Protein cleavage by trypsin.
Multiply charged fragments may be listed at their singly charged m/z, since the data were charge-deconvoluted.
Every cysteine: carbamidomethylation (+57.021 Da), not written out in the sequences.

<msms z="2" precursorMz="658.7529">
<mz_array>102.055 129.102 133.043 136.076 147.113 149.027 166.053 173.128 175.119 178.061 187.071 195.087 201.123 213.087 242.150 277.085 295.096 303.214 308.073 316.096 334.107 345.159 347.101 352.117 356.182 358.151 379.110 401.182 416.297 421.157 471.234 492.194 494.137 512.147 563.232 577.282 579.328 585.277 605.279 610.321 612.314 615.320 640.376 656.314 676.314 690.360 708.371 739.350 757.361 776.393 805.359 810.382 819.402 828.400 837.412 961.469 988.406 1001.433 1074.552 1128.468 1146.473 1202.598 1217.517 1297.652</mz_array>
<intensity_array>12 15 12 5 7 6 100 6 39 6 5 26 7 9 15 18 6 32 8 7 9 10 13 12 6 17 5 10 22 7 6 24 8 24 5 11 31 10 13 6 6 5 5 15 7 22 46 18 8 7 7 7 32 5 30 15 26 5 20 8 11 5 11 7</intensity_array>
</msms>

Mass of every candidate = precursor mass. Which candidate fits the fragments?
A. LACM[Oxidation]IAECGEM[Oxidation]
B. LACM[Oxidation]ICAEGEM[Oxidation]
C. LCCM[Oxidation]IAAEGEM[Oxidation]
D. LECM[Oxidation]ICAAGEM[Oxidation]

The peptide is LACM[Oxidation]IAECGEM[Oxidation] (A). b and y ions matched in the spectrum: 9 for A, 6 for B, 3 for C and 3 for D.

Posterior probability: 99%
Fragment assignments:
E immonium 102.055
C(cam) immonium 133.043
y1 166.053
y2-H2O 277.085
y2 295.096
y3-H2O 334.107
b3 345.159
internal ECG 347.101
y3 352.117
internal ACM[Oxidation] 379.110
internal CM[Oxidation]I 421.157
b4 492.194
y4-H2O 494.137
y4 512.147
a5 577.282
b5 605.279
b6-CH4SO 612.314
b6 676.314
b7 805.359